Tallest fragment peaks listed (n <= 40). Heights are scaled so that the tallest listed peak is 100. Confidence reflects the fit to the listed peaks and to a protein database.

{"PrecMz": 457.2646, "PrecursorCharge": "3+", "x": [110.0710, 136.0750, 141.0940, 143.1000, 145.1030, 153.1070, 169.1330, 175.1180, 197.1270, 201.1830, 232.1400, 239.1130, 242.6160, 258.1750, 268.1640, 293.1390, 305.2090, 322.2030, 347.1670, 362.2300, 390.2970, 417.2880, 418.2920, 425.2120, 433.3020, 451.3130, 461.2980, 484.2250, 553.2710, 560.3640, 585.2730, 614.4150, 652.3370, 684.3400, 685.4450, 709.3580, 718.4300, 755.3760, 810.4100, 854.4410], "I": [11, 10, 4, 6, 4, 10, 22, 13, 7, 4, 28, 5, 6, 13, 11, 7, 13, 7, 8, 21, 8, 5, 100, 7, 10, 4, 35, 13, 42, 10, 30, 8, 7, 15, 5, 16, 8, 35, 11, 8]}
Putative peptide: [+304.2054]-GVVTGVGAYSR
Chance of being right: 90%
Next best: nothing close
Matched intensity: 34% | Species: Phaeodactylum tricornutum | Observed mass: 1368.772 Da | Residues the ladder does not order: G7-A8, Y9-S10
Peak labels: 553.2710: y5, 461.2980: b2, 362.2300: b1, 709.3580: y7, 175.1180: y1, 305.2090: whole tag, 810.4100: y8, 433.3020: a2, 136.0750: Y immonium, 560.3640: b3, 718.4300: b5, 425.2120: y3, 652.3370: y6
Further peaks fit a co-eluting peptide: [+304.2054]-IPVAVTHDGR (3+), giving 232.1400: y2, 347.1670: y3, 484.2250: y4, 585.2730: y5, 614.4150: b3, 684.3400: y6, 755.3760: y7, 854.4410: y8

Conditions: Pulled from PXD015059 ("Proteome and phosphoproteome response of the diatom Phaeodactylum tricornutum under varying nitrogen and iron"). The analysed material came from Phaeodactylum tricornutum. Experimental condition: material: cells. Proteins were cut into peptides with trypsin. The mass spectrometer used for acquisition was LTQ Orbitrap Velos.